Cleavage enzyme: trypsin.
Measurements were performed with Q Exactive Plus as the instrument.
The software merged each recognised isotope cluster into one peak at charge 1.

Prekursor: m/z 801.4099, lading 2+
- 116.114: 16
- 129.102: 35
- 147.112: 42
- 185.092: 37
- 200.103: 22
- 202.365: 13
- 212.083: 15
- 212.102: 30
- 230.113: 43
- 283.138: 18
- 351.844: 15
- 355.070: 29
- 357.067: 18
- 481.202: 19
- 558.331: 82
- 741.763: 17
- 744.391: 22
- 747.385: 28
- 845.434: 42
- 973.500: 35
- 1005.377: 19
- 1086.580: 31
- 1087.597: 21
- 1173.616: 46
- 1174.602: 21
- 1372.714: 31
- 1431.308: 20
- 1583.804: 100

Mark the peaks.
147.112 -> y1, 558.331 -> y5, 744.391 -> y7, 845.434 -> y8, 973.500 -> y9, 1086.580 -> y10, 1173.616 -> y11, 1372.714 -> y13, 230.113 -> b2, 129.102 -> y1-H2O, 212.102 -> b2-H2O, 283.138 -> b3-H2O, 185.092 -> int SP, 200.103 -> int AQ

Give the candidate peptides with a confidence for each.
QTAQSIQTGENSPIK [almost certain]

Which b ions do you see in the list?
b2.